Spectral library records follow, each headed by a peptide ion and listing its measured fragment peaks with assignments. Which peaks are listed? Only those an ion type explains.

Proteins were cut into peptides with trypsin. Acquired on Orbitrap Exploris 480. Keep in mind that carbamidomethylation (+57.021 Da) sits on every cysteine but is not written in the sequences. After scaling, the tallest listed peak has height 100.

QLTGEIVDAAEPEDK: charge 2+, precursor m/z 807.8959
129.102,5% = y_1-H2O
147.113,5% = y_1
187.071,8% = int. GE
214.155,35% = a_2
224.140,7% = b_2-H2O
225.124,5% = b_2-NH3
242.150,14% = b_2
262.140,13% = y_2
288.119,18% = int. TGE
326.171,9% = b_3-NH3
342.130,9% = int. PED
343.198,7% = b_3
383.192,10% = b_4-NH3
401.202,6% = int. LTGE
470.225,7% = y_4-H2O
488.235,100% = y_4
511.250,8% = b_5-H2O
512.234,19% = b_5-NH3
529.261,5% = b_5
599.264,10% = y_5-H2O
617.277,13% = y_5
625.320,7% = b_6-NH3
688.314,15% = y_6
759.351,26% = y_7
838.430,7% = b_8-H2O
874.378,43% = y_8
973.446,55% = y_9
980.504,7% = b_10-H2O
1086.532,32% = y_10
1109.548,17% = b_11-H2O
1215.570,8% = y_11
1272.594,27% = y_12
1373.643,49% = y_13
ID confidence: secure, 99%